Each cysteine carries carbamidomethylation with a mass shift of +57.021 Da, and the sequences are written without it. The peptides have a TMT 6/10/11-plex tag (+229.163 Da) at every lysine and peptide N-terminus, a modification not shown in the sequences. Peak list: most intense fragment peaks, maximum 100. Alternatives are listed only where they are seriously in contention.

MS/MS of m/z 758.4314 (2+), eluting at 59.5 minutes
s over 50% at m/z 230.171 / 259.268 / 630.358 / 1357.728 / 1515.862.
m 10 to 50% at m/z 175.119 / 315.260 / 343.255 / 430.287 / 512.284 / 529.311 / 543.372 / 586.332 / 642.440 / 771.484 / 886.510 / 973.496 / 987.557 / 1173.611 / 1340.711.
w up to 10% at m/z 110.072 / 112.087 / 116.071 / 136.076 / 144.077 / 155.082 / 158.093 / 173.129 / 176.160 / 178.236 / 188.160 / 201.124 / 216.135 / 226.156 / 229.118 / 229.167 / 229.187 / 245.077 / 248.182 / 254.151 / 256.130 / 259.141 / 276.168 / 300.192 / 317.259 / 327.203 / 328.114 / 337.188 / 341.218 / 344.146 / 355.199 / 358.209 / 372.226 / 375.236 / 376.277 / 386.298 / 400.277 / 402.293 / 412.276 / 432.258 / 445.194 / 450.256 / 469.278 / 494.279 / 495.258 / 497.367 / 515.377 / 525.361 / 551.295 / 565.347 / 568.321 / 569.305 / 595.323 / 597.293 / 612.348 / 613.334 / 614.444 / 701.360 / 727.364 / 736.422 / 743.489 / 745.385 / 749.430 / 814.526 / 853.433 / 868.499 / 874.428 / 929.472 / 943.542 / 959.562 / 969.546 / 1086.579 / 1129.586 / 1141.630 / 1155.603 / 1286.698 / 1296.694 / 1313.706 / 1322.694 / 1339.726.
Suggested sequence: ISIVEDTPGVTR - 99%
Modified residues: only the fixed ones | Calculated monoisotopic mass: 1514.8507 Da | Error: -1.6 ppm | Intensity explained: 66% | Protein match: GTPase Der (der, P50743) | Residues: 28-39 | Organism: Bacillus subtilis | Order not shown by the fragments: none
Marked peaks:
m/z 175.119: y1
m/z 276.168: y2
m/z 375.236: y3
m/z 432.258: y4
m/z 529.311: y5
m/z 630.358: y6
m/z 745.385: y7
m/z 874.428: y8
m/z 973.496: y9
m/z 1086.579: y10
m/z 1173.611: y11
m/z 343.255: b1
m/z 430.287: b2
m/z 543.372: b3
m/z 642.440: b4
m/z 771.484: b5
m/z 886.510: b6
m/z 987.557: b7
m/z 1141.630: b9
m/z 158.093: y1-NH3
m/z 259.141: y2-NH3
m/z 358.209: y3-NH3
m/z 512.284: y5-NH3
m/z 612.348: y6-H2O
m/z 613.334: y6-NH3
m/z 1155.603: y11-H2O
m/z 412.276: b2-H2O
m/z 525.361: b3-H2O
m/z 868.499: b6-H2O
m/z 969.546: b7-H2O
m/z 315.260: a1
m/z 402.293: a2
m/z 515.377: a3
m/z 614.444: a4
m/z 743.489: a5
m/z 959.562: a7
m/z 749.430: precursor-H2O(2+)
m/z 1515.862: precursor
m/z 155.082: int. PG
m/z 173.129: int. SI-CO
m/z 201.124: int. SI
m/z 229.118: int. VE
m/z 245.077: int. ED
m/z 254.151: int. PGV
m/z 256.130: int. TPG
m/z 300.192: int. SIV
m/z 344.146: int. VED
m/z 355.199: int. TPGV
m/z 445.194: int. VEDT
m/z 112.087: Imm-R-NH3
m/z 230.171: tag ion

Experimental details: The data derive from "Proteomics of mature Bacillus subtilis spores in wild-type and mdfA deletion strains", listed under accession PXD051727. Organism of origin: Bacillus subtilis PY79. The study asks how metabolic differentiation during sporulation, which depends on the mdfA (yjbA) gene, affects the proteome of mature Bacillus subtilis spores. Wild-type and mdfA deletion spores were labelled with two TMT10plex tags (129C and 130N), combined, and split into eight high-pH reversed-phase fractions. Conditions of this sample: strain: PY79; material: mature spores; extract: high pH reversed-phase peptide fraction; fraction: 3. The peptides come from proteins digested with trypsin. MS instrument: Orbitrap Fusion.